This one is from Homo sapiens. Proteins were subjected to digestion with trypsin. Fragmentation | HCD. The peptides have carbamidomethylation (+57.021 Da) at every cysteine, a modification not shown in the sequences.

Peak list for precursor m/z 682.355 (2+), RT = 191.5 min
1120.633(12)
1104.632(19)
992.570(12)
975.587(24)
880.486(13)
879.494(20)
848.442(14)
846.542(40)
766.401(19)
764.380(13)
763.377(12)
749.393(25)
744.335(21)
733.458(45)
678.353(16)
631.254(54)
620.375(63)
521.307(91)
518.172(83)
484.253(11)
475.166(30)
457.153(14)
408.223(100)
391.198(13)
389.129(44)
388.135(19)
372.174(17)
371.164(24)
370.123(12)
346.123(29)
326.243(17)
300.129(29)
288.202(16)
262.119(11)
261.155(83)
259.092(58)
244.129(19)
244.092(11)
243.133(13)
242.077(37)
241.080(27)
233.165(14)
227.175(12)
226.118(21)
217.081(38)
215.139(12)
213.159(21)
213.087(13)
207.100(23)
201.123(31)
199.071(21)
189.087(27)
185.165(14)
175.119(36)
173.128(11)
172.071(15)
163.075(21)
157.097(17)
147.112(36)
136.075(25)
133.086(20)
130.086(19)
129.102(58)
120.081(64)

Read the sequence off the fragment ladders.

Converting the precursor at m/z 682.355 (2+) to neutral mass gives 1362.695 Da.

The y ladder begins at 19.018 (water plus a proton) and is read from the C-terminus:
y1 147.112: +128.094 = K
y2 261.155: +114.043 = N
y3 408.223: +147.068 = F
y4 521.307: +113.084 = L/I
y5 620.375: +99.068 = V
y6 733.458: +113.083 = L/I
y7 846.542: +113.084 = L/I
y8 975.587: +129.045 = E
y9 1104.632: +129.045 = E
Spacing between the final y ion and MH+: 259.07 = a stretch of undetermined residues

The b series goes from the N-terminus, and its starting value is a proton (1.007):
b(n) 389.129: +388.122 = a stretch of undetermined residues
b(n) 518.172: +129.043 = E
b(n) 631.254: +113.082 = L/I
b(n) 744.335: +113.081 = L/I

Sequence with mass gaps: <259.07>EELLVLFNK. Any L could be I.

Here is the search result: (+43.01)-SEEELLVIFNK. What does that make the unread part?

- (+43.01)-SE: calculated 259.080, observed 259.07
Total: 1362.703 Da calculated, 1362.695 Da from the precursor.

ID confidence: almost certain
Annotated peaks: 120.081 imm(F) | 129.102 y1-H2O | 130.086 y1-NH3 | 147.112 y1 | 185.165 LV-CO internal | 213.159 LV internal | 215.139 EL-CO internal | 227.175 LL internal | 241.080 EE-H2O internal | 242.077 b2-H2O | 243.133 EL internal | 244.129 y2-NH3 | 259.092 EE internal | 261.155 y2 | 262.119 FN internal | 326.243 LLV internal | 370.123 EEE-H2O internal | 372.174 EEL internal | 388.135 EEE internal | 389.129 b3 | 391.198 y3-NH3 | 408.223 y3 | 518.172 b4 | 521.307 y4 | 620.375 y5 | 631.254 b5 | 733.458 y6 | 744.335 b6 | 846.542 y7 | 975.587 y8 | 1104.632 y9